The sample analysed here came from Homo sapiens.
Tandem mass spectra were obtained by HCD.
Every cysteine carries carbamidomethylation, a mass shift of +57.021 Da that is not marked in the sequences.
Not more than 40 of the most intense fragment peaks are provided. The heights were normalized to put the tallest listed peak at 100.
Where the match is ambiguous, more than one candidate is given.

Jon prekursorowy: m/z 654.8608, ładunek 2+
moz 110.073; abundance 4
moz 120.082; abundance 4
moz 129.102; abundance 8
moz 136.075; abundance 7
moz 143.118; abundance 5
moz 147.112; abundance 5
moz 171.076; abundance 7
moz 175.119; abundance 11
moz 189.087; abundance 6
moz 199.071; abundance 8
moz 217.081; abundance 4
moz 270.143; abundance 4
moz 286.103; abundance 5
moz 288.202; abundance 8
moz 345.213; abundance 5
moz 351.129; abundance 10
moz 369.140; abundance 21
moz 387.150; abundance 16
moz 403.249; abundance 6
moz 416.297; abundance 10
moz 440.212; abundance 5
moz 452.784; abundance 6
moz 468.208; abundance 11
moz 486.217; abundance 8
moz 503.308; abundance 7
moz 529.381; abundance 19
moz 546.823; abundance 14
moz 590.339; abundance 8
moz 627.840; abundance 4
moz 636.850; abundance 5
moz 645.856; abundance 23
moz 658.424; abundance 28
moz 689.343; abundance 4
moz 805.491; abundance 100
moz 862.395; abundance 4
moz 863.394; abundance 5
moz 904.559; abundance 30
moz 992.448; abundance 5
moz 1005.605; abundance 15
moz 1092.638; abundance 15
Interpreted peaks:
120.082,immonium F
189.087,a(2)
199.071,b(2)-H2O
217.081,b(2)
286.103,b(3)-H2O
288.202,y(2)
387.150,b(4)-H2O
403.249,y(6)^2+
416.297,y(3)
452.784,y(7)^2+
486.217,b(5)-H2O
503.308,y(8)^2+
529.381,y(4)
546.823,y(9)^2+
590.339,y(10)^2+
645.856,precursor-H2O^2+
658.424,y(5)
805.491,y(6)
904.559,y(7)
1005.605,y(8)
1092.638,y(9)
Suggested sequence: ESSTVFELKRI
Posterior probability: 0.99
Modified residues: none; Chemical formula: C58H97N15O19; Precursor mass error: -1.1 ppm; Intensity explained: 72%; Species: Homo sapiens; Precursor neutral mass: 1307.707 Da